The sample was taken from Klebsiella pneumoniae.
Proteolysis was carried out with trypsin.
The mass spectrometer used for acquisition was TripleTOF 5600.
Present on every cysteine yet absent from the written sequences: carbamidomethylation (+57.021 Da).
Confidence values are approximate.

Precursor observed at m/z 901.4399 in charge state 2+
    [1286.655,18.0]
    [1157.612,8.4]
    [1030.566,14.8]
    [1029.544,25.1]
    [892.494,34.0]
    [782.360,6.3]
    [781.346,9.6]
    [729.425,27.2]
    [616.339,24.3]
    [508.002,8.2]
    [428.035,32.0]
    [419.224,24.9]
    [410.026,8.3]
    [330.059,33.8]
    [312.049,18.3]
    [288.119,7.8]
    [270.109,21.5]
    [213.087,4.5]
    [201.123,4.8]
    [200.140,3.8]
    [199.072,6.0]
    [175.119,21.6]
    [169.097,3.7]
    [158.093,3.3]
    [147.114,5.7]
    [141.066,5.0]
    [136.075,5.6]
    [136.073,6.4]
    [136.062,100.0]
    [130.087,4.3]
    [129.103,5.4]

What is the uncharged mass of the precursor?
From (m/z − 1.00728) × 2 we get 1800.865 Da.

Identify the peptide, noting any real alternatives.
ASEVEEQHYLAELQR, probability 0.99

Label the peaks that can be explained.
y1 (175.12); y5 (616.34); y6 (729.43); y7 (892.49); y8 (1029.54); y9 (1157.61); y10 (1286.66); b3 (288.12); y1-NH3 (158.09); b2-H2O (141.07); b3-H2O (270.11); imm Y (136.08)

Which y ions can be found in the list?
y1, y5, y6, y7, y8, y9 and y10.